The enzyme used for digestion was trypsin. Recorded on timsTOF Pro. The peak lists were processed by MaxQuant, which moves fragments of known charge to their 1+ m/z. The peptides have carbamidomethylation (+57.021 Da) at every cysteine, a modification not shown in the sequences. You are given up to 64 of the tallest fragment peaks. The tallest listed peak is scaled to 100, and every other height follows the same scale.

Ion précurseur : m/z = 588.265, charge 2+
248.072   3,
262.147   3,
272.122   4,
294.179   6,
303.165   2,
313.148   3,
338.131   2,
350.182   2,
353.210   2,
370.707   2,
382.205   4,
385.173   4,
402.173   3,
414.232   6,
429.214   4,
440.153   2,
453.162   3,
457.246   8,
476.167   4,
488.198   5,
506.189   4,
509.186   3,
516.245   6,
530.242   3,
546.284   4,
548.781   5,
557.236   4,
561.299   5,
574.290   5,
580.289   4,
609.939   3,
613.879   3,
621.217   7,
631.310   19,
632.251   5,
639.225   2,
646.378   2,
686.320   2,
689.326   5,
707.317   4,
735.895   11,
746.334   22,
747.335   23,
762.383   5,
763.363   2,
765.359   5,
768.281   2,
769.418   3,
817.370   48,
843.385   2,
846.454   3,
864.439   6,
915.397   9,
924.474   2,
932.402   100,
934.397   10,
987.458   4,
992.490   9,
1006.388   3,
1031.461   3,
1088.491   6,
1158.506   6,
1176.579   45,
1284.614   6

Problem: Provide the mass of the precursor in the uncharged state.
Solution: The expression (m/z − 1.00728) × 2 evaluates to 1174.515 Da.

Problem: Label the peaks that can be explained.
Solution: 294.179 -> y2 +FK, 457.246 -> y3 +Y, 631.310 -> y5 +SS, 746.334 -> y6 +D, 817.370 -> y7 +A, 932.402 -> y8 +D, 1031.461 -> y9 +V, 516.245 -> y9^2+, 1088.491 -> y10 +G, 632.251 -> b7, 272.122 -> GVD internal, 453.162 -> DSSY internal

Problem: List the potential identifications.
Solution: SGVDADSSYFK 0.99

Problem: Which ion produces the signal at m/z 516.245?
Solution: The signal at m/z 516.245 is annotated y9^2+: the last 9 residues (VDADSSYFK), charge 2+.

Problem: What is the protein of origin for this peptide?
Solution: Dehydrogenase/reductase SDR family member 7 (DHRS7, Q9Y394), residues 322 to 332.

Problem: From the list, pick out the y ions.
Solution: y2, y3, y5, y6, y7, y8, y9 and y10.

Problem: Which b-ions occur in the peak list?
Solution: b7.